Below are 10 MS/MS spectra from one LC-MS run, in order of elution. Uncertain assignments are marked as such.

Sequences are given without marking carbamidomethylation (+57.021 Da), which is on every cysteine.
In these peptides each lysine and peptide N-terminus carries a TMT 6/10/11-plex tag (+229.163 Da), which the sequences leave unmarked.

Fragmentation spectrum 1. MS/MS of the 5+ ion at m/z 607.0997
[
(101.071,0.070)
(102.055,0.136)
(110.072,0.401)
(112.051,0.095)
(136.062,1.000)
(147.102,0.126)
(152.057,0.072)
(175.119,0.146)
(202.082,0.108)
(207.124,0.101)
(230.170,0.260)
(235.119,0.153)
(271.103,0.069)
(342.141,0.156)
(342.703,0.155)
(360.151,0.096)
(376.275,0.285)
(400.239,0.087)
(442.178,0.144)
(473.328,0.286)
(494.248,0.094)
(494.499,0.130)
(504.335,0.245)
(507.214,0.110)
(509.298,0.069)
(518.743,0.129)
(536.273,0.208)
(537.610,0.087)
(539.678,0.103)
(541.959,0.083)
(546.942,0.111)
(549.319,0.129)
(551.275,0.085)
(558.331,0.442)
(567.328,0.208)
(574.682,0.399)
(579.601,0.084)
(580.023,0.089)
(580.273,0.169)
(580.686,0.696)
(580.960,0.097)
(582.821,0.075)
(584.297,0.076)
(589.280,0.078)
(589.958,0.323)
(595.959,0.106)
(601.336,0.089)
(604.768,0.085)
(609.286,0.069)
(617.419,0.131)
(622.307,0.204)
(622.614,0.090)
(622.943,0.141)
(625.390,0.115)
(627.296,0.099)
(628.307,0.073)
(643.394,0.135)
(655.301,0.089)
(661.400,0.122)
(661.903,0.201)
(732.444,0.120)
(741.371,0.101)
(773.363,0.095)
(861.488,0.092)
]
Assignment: RTQS[+79.9663]SGQDGRPQEEPHAEDLQK
Confidence in the match: more likely than not, 65%
Other possibilities: RT[+79.9663]QSSGQDGRPQEEPHAEDLQK - less likely, 15%; RTQSS[+79.9663]GQDGRPQEEPHAEDLQK - less likely, 5%
The site of the modification is ambiguous.
Ions assigned for the first candidate:
- y1, 376.275
- y2, 504.335
- y3, 617.419
- y4, 732.444
- y5, 861.488
- b13(3+), 579.601
- b14(3+), 622.614
- b4-H3PO4(2+), 342.703
- b7-H2O(2+), 518.743
- b8-H3PO4(2+), 536.273
- b9-H2O(2+), 604.768
- Imm-Q, 101.071
- Imm-E, 102.055
- Imm-H, 110.072
- whole tag, 230.170
- b14(3+) M+1, 622.943

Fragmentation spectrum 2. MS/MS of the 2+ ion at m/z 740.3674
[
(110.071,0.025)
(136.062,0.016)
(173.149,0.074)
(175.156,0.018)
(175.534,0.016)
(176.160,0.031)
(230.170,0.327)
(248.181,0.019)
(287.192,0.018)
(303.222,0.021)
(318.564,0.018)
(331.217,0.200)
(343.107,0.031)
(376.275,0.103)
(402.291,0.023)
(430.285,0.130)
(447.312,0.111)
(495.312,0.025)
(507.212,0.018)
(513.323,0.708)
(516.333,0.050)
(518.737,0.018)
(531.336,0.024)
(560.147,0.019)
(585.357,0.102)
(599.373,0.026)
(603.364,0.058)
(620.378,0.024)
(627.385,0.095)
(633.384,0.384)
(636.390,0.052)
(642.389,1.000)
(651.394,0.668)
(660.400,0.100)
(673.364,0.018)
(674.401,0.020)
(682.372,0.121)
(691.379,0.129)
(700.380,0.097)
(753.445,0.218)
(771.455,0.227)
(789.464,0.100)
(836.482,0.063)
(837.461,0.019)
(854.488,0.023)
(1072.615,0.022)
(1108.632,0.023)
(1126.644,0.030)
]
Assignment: TVT[+79.9663]PASS[+79.9663]AK
Confidence in the match: highly likely, 85%
Other possibilities: TVT[+79.9663]PAS[+79.9663]SAK - less likely, 10%
The site of the modification is ambiguous.
Ions assigned for the first candidate:
- y1, 376.275
- y2, 447.312
- b1, 331.217
- b2, 430.285
- y3-H3PO4, 516.333
- y4-H3PO4, 603.364
- y5-H3PO4, 674.401
- y6-H3PO4, 771.455
- b3-H3PO4, 513.323
- a1, 303.222
- a2, 402.291
- precursor-H3PO4(2+), 691.379
- whole tag, 230.170

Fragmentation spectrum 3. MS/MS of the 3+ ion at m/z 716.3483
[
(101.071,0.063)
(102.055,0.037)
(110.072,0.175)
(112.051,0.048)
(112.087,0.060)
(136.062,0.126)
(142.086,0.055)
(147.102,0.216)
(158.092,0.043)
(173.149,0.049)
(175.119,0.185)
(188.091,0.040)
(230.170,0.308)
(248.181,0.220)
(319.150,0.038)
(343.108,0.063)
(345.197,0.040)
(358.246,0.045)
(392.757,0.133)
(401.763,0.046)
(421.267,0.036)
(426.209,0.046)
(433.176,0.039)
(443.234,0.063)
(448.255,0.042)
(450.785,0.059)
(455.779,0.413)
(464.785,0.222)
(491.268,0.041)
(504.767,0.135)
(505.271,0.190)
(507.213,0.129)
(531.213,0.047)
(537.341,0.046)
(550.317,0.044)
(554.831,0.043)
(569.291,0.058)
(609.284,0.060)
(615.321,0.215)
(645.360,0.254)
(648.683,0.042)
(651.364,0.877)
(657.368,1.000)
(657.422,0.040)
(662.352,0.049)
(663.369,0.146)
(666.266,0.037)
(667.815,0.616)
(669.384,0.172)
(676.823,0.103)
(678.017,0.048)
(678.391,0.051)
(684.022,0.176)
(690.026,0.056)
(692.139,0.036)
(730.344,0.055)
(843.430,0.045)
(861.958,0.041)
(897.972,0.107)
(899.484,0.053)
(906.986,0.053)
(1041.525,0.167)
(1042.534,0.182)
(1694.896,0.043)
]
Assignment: KQS[+79.9663]GS[+79.9663]PTLDTAPNGR
Confidence in the match: highly likely, 90%
Ions assigned:
- y1, 175.119
- y4, 443.234
- y6, 615.321
- y7, 730.344
- y8, 843.430
- y10, 1041.525
- b2(2+), 358.246
- y1-NH3, 158.092
- y4-NH3, 426.209
- b3-H3PO4(2+), 392.757
- b4-H3PO4(2+), 421.267
- b5-H3PO4(2+), 504.767
- Imm-Q, 101.071
- Imm-R-NH3, 112.087
- whole tag, 230.170
- y10 M+1, 1042.534

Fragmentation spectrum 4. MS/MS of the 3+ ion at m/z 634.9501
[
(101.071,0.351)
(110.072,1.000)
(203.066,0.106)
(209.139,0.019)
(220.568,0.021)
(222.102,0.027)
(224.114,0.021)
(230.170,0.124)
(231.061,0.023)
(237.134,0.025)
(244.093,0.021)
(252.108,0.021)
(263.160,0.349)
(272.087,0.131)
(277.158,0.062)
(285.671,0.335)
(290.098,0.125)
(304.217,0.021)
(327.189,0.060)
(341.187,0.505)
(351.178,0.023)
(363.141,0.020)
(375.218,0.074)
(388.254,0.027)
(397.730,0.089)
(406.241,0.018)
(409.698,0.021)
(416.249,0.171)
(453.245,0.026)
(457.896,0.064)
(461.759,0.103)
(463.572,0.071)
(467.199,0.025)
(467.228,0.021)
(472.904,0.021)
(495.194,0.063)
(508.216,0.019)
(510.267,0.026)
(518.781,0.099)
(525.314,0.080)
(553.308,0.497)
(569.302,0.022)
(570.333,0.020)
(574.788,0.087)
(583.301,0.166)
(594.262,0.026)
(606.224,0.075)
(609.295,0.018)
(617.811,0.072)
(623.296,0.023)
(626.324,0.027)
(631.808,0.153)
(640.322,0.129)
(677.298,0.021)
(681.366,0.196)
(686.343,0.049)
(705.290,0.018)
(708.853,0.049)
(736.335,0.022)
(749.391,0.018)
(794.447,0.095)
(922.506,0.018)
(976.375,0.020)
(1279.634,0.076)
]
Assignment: WHQLQNENHVSS[+79.9663]D
Confidence in the match: about even, 60%
Other possibilities: WHQLQNENHVS[+79.9663]SD - less likely, 35%
The site of the modification is ambiguous.
Ions assigned for the first candidate:
- b1, 416.249
- b2, 553.308
- b2(2+), 277.158
- b3, 681.366
- b3(2+), 341.187
- b4, 794.447
- b4(2+), 397.730
- b5, 922.506
- b5(2+), 461.759
- b6(2+), 518.781
- b7(2+), 583.301
- b8, 1279.634
- b8(2+), 640.322
- b9(2+), 708.853
- y2-H3PO4, 203.066
- y3-H3PO4, 290.098
- b5-NH3(2+), 453.245
- b6-NH3(2+), 510.267
- b7-NH3(2+), 574.788
- b8-NH3(2+), 631.808
- a1, 388.254
- a2, 525.314
- internal HV-CO, 209.139
- internal NH-CO, 224.114
- internal HV, 237.134
- internal NE, 244.093
- internal NH, 252.108
- internal NHV, 351.178
- internal NENH, 495.194
- Imm-Q, 101.071
- Imm-H, 110.072
- whole tag, 230.170

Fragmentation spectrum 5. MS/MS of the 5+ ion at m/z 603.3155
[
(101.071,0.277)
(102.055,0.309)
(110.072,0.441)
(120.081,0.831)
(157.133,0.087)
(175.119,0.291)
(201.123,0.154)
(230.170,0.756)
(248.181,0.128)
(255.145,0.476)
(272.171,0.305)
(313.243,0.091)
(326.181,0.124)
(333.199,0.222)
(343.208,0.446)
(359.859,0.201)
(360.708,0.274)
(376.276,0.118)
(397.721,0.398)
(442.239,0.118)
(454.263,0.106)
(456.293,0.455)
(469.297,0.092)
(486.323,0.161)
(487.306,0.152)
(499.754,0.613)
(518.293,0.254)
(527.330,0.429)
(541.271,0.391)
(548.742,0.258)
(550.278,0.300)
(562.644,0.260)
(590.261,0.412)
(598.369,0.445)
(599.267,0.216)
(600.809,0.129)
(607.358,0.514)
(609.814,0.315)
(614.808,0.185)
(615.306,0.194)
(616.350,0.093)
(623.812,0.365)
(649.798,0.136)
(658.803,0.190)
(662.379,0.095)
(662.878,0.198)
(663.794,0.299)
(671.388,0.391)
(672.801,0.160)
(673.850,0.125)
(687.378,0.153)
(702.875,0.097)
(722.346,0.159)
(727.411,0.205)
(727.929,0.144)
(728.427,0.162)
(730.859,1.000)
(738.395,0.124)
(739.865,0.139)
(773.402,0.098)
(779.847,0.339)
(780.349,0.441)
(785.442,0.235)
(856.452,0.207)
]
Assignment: RQHS[+79.9663]YDTFVDLQKEEAALAPR
Confidence in the match: almost certain, 99%
Ions assigned:
- y1, 175.119
- y2, 272.171
- y3, 343.208
- y4, 456.293
- y5, 527.330
- y6, 598.369
- y7, 727.411
- y8, 856.452
- y9(2+), 607.358
- y10(2+), 671.388
- y11(2+), 727.929
- y12(2+), 785.442
- b6(2+), 548.742
- b7(2+), 599.267
- b8(2+), 672.801
- b10(2+), 779.847
- y2-NH3, 255.145
- y3-NH3, 326.181
- y10-H2O(2+), 662.379
- y10-NH3(2+), 662.878
- b4-H3PO4(2+), 360.708
- b5-H3PO4(2+), 442.239
- b6-H3PO4(2+), 499.754
- b7-H3PO4(2+), 550.278
- b7-H2O(2+), 590.261
- b8-H3PO4(2+), 623.812
- b8-H2O(2+), 663.794
- b10-H3PO4(2+), 730.859
- internal KE-H2O, 469.297
- internal QK, 486.323
- internal KE, 487.306
- internal KEE, 616.350
- Imm-Q, 101.071
- Imm-E, 102.055
- Imm-H, 110.072
- Imm-F, 120.081
- whole tag, 230.170
- y11(2+) M+1, 728.427
- b10(2+) M+1, 780.349

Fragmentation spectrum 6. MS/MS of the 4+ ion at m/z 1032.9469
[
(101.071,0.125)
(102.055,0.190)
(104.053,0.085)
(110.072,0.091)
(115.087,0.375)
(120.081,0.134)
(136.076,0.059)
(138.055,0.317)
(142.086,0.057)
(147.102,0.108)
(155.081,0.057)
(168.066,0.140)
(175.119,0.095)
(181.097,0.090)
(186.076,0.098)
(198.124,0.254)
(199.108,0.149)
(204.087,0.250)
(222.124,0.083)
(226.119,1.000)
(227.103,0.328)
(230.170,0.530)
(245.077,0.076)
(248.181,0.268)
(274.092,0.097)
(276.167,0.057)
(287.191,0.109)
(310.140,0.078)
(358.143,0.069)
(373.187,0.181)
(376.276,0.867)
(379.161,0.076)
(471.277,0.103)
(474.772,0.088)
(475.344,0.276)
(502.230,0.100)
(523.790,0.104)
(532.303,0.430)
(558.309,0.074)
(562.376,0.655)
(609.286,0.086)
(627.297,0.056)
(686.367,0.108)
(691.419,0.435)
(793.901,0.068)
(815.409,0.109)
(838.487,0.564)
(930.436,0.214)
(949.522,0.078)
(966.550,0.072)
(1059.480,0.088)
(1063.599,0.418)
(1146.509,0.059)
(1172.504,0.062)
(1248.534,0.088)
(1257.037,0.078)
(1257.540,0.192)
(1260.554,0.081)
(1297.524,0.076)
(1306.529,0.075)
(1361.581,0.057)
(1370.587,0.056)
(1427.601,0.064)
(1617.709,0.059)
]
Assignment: GPSSQEDESGGLEDS[+79.9663]PDRGACST[+79.9663]PEMPQFESVK
Confidence in the match: about even, 55%
Other possibilities: GPSSQEDESGGLEDS[+79.9663]PDRGACS[+79.9663]TPEMPQFESVK - less likely, 25%; GPSSQEDESGGLEDSPDRGACS[+79.9663]T[+79.9663]PEMPQFESVK - less likely, 15%
The site of the modification is ambiguous.
Ions assigned for the first candidate:
- y1, 376.276
- y2, 475.344
- y3, 562.376
- y4, 691.419
- y5, 838.487
- y6, 966.550
- y7, 1063.599
- y7(2+), 532.303
- b1, 287.191
- b3, 471.277
- b4, 558.309
- b5, 686.367
- b6, 815.409
- b7, 930.436
- b8, 1059.480
- b9, 1146.509
- b11, 1260.554
- b14, 1617.709
- y6-NH3, 949.522
- y6-H2O(2+), 474.772
- y7-NH3(2+), 523.790
- internal PQ-CO, 198.124
- internal PE-CO, 199.108
- internal PQ, 226.119
- internal PE, 227.103
- internal ED, 245.077
- internal PEM, 358.143
- internal PQF, 373.187
- internal PQFE, 502.230
- Imm-Q, 101.071
- Imm-E, 102.055
- Imm-M, 104.053
- Imm-F, 120.081
- whole tag, 230.170

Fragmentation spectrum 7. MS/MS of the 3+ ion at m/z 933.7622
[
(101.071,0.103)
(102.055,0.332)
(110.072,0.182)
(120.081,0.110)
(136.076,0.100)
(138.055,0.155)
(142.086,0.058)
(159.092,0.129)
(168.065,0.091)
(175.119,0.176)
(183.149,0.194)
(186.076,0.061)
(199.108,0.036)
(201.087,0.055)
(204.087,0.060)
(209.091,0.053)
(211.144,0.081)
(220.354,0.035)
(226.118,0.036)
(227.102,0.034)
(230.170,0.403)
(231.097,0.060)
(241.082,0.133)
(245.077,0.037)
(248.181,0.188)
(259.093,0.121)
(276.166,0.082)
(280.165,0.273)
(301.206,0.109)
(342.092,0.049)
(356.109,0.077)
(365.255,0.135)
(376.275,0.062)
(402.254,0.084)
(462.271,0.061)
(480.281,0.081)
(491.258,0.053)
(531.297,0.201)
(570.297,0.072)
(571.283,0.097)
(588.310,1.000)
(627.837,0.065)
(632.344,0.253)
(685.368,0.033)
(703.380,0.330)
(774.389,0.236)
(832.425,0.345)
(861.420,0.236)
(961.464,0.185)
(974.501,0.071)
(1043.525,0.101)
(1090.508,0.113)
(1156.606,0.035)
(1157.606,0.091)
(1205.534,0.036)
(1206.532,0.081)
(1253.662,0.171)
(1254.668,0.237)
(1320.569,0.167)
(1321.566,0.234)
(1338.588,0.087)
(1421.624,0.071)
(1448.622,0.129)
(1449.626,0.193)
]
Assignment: ATETAEEEDDQPLS[+79.9663]LSWPTNTR
Confidence in the match: almost certain, 99%
Ions assigned:
- y1, 175.119
- y2, 276.166
- y4, 491.258
- y5, 588.310
- y6, 774.389
- y7, 861.420
- y8, 974.501
- b1, 301.206
- b2, 402.254
- b3, 531.297
- b4, 632.344
- b5, 703.380
- b6, 832.425
- b7, 961.464
- b8, 1090.508
- b9, 1205.534
- b10, 1320.569
- b11, 1448.622
- y5-H2O, 570.297
- y5-NH3, 571.283
- y9-H3PO4, 1043.525
- y10-H3PO4, 1156.606
- y11-H3PO4, 1253.662
- b5-H2O, 685.368
- internal PL-CO, 183.149
- internal PT, 199.108
- internal AE, 201.087
- internal PL, 211.144
- internal QP, 226.118
- internal TE, 231.097
- internal EE-H2O, 241.082
- internal ED, 245.077
- internal EE, 259.093
- Imm-Q, 101.071
- Imm-E, 102.055
- Imm-W, 159.092
- whole tag, 230.170
- y11-H3PO4 M+1, 1254.668
- b10 M+1, 1321.566
- b11 M+1, 1449.626

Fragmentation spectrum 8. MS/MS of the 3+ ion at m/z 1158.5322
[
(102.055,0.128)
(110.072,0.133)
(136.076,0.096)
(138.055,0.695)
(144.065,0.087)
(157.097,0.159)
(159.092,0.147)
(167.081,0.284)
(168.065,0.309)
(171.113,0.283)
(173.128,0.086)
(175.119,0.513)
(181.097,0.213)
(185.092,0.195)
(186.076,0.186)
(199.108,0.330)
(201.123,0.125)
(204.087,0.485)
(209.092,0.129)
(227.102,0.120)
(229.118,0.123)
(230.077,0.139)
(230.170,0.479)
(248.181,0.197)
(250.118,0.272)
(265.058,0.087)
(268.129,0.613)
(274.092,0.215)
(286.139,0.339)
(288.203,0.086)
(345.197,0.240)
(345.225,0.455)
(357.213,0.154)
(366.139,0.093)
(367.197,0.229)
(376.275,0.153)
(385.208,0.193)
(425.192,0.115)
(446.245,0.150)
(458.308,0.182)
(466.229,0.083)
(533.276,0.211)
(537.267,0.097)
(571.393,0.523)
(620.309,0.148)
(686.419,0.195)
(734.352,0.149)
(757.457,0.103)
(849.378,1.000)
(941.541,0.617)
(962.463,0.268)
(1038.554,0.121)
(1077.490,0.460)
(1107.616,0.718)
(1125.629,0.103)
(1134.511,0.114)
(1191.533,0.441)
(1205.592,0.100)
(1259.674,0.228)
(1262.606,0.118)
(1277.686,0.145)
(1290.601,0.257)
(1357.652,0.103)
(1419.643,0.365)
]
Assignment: DTSSNDINGGVEPTPSTVST[+79.9663]PS[+79.9663]PSADLLGLR
Confidence in the match: about even, 45%
Other possibilities: DTSSNDINGGVEPT[+79.9663]PSTVSTPS[+79.9663]PSADLLGLR - less likely, 20%; DTSSNDINGGVEPTPSTVS[+79.9663]TPS[+79.9663]PSADLLGLR - less likely, 15%; DTSSNDINGGVEPTPS[+79.9663]TVSTPS[+79.9663]PSADLLGLR - less likely, 5%
The site of the modification is ambiguous.
Ions assigned for the first candidate:
- y1, 175.119
- y2, 288.203
- y3, 345.225
- y4, 458.308
- y5, 571.393
- y6, 686.419
- y7, 757.457
- y9, 941.541
- y11, 1205.592
- b1, 345.197
- b2, 446.245
- b3, 533.276
- b4, 620.309
- b5, 734.352
- b6, 849.378
- b7, 962.463
- y11-H3PO4, 1107.616
- internal GVE-H2O, 268.129
- internal GVE, 286.139
- internal PSTV, 385.208
- Imm-E, 102.055
- whole tag, 230.170

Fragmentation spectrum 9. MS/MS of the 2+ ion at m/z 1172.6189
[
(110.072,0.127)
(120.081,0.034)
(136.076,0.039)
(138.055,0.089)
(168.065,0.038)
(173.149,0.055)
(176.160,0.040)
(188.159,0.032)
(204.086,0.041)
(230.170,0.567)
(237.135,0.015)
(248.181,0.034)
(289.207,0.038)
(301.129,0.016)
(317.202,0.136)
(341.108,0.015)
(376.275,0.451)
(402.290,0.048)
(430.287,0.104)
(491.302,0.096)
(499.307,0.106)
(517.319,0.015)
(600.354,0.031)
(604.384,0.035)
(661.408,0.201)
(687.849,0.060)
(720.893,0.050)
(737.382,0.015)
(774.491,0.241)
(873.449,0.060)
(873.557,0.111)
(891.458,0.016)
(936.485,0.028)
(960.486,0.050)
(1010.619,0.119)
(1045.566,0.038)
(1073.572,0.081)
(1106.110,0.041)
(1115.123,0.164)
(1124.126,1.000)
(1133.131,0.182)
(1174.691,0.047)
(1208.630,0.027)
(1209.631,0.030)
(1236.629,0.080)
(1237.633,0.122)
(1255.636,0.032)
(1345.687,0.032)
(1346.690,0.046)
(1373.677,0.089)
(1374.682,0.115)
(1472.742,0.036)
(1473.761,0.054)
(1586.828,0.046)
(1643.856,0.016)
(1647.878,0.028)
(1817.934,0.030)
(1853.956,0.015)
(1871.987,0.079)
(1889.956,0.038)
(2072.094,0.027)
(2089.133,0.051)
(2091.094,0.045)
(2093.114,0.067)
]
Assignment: SLSTSGES[+79.9663]LYHVLGLDK
Confidence in the match: about even, 60%
Other possibilities: SLST[+79.9663]SGESLYHVLGLDK - less likely, 20%; SLSTS[+79.9663]GESLYHVLGLDK - less likely, 15%
The site of the modification is ambiguous.
Ions assigned for the first candidate:
- y1, 376.275
- y2, 491.302
- y3, 604.384
- y4, 661.408
- y5, 774.491
- y6, 873.557
- y7, 1010.619
- b1, 317.202
- b2, 430.287
- b3, 517.319
- b7, 891.458
- b3-H2O, 499.307
- b4-H2O, 600.354
- b7-H2O, 873.449
- b8-H3PO4, 960.486
- b9-H3PO4, 1073.572
- b10-H3PO4, 1236.629
- b11-H3PO4, 1373.677
- a1, 289.207
- a2, 402.290
- internal HV, 237.135
- internal YH, 301.129
- Imm-H, 110.072
- Imm-Y, 136.076
- whole tag, 230.170
- b10-H3PO4 M+1, 1237.633
- b11-H3PO4 M+1, 1374.682

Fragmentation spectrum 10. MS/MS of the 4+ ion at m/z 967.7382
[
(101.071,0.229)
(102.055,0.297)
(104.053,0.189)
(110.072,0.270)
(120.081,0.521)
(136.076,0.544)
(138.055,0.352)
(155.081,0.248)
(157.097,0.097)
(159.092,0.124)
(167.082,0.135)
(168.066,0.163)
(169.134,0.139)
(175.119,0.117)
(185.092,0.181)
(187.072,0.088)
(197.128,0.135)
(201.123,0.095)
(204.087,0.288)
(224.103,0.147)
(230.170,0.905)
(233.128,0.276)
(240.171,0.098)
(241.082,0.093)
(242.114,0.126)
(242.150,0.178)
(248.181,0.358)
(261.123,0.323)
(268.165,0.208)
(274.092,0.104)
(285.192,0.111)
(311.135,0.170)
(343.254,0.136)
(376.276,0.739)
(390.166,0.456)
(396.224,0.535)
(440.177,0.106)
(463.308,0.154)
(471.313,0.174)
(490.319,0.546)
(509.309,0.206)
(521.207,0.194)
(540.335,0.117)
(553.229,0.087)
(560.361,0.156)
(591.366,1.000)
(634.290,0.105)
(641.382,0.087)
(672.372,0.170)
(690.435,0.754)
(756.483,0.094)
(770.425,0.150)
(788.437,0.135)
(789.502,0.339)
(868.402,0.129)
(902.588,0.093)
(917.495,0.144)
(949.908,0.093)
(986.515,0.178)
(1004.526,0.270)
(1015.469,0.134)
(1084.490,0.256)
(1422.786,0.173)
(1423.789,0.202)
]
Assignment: LQS[+79.9663]TEFSPSGSEAGSPGLQIYPYEMLVVTNK
Confidence in the match: more likely than not, 75%
Other possibilities: LQST[+79.9663]EFSPSGSEAGSPGLQIYPYEMLVVTNK - less likely, 15%
The site of the modification is ambiguous.
Ions assigned for the first candidate:
- y1, 376.276
- y2, 490.319
- y3, 591.366
- y4, 690.435
- y5, 789.502
- y6, 902.588
- y10, 1422.786
- b1, 343.254
- b2, 471.313
- b5, 868.402
- b6, 1015.469
- b3-H3PO4, 540.335
- b4-H3PO4, 641.382
- b5-H3PO4, 770.425
- b6-H3PO4, 917.495
- b7-H3PO4, 1004.526
- b7-H2O, 1084.490
- internal PG, 155.081
- internal SP-CO, 157.097
- internal SP-H2O, 167.082
- internal SP, 185.092
- internal VT, 201.123
- internal PSG-H2O, 224.103
- internal YP-CO, 233.128
- internal PSG, 242.114
- internal LQ, 242.150
- internal YP, 261.123
- internal PGL, 268.165
- internal PYE, 390.166
- internal PGLQ, 396.224
- internal PGLQI, 509.309
- internal PYEM, 521.207
- internal YPYE, 553.229
- internal PYEML, 634.290
- internal PGLQIY, 672.372
- Imm-Q, 101.071
- Imm-E, 102.055
- Imm-M, 104.053
- Imm-F, 120.081
- Imm-Y, 136.076
- whole tag, 230.170
- y10 M+1, 1423.789

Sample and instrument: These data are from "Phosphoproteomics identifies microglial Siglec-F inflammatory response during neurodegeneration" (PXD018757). The sample was sourced from Mus musculus. Phosphoproteomics of mouse models of neurodegeneration (CK-p25, 5XFAD, Tau P301S) in hippocampus and cortex, compared with wild-type or control mice. TMT-multiplexed peptides were enriched for phosphotyrosine, MAPK/CDK substrate motifs or global phosphopeptides. Conditions of this sample: method: TMT labelled, phosphopeptide enrichment, LC-MS/MS. The digesting enzyme was trypsin. The fragmentation method was HCD.